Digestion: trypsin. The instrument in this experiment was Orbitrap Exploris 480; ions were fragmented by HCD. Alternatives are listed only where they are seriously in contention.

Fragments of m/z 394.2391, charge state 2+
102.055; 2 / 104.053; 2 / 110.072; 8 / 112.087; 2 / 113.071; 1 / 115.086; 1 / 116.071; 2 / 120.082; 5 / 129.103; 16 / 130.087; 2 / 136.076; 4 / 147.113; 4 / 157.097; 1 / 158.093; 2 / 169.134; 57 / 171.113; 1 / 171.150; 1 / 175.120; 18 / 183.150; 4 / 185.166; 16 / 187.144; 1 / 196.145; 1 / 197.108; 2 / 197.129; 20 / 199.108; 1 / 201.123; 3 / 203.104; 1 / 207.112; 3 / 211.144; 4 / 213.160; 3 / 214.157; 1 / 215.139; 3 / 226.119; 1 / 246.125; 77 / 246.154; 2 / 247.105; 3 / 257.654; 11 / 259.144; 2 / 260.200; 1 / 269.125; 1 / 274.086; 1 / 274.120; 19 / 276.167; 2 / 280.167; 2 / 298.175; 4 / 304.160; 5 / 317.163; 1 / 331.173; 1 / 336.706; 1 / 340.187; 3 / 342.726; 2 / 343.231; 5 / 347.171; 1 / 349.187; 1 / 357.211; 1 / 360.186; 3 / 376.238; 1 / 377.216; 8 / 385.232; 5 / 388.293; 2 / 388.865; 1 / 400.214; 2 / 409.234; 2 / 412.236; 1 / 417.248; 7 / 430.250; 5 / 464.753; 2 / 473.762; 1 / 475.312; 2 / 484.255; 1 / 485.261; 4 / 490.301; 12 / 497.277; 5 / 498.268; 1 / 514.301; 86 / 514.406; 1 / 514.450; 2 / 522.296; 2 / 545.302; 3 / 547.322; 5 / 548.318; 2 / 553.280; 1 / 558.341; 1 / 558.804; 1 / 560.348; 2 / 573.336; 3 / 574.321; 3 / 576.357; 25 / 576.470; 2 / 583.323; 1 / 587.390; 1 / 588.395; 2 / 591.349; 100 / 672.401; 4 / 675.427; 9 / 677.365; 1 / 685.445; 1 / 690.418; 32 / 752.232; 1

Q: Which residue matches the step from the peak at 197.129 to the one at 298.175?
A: Delta = 101.046; match: threonine (T) (residue mass 101.048).

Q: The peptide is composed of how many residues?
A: Length: 7 residues.

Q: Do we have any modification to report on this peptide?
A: Negative.

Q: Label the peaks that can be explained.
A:
ion	m/z
y1	175.12
y2	276.17
y3	377.22
y4	490.30
y5	591.35
y6	690.42
b2	197.13
b3	298.18
y1-NH3	158.09
y2-NH3	259.14
y3-NH3	360.19
y5-H2O	573.34
y5-NH3	574.32
y6-H2O	672.40
y6-H2O^2	336.71
b3-H2O	280.17
a2	169.13
parent-H2O^2	385.23
imm. R-NH3	112.09

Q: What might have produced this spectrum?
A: PVTLTTR
Match confidence: 99%

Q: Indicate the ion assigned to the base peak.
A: It is y5 at m/z 591.349: the last 5 residues (TLTTR), charge 1+.

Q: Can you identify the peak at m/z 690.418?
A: mz=690.418; ion=y6; description=the last 6 residues (VTLTTR), charge 1+

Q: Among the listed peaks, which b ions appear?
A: b2 and b3.

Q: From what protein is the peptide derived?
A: Polysaccharide biosynthesis protein (DEACI_0991, A0A8S0W239), residues 247 to 253.